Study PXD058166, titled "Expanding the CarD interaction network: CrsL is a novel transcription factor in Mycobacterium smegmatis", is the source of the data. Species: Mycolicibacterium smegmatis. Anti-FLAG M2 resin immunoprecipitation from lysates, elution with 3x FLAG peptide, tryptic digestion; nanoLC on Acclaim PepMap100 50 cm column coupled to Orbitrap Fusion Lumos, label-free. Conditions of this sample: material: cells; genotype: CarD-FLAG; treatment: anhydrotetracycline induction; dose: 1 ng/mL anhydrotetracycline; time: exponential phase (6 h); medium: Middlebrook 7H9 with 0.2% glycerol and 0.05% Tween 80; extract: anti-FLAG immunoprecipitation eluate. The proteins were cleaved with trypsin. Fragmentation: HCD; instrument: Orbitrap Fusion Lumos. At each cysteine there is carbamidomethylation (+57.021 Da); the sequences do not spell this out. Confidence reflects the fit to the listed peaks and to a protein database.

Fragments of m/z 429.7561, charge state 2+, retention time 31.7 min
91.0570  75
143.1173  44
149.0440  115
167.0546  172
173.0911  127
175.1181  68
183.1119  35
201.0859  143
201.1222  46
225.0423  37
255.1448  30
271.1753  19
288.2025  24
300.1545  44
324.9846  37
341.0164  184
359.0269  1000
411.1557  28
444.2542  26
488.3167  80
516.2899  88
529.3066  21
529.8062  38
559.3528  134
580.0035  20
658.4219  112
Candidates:
1) AEVASLLR, probability 99%
Elemental formula: C37H67N11O12
Monoisotopic mass: 857.4971 Da
Error: +0.7 ppm
Protein: Probable cell division protein WhiA (whiA, A0QWV9)
Position in protein: 24-31
Protein's organism: Mycolicibacterium smegmatis
Observed mass: 857.498 Da
Ion assignments:
ion	m/z
a2	173.09
y1	175.12
b2	201.09
y2-17	271.18
y2	288.20
b3	300.15
y4	488.32
y5	559.35
y6	658.42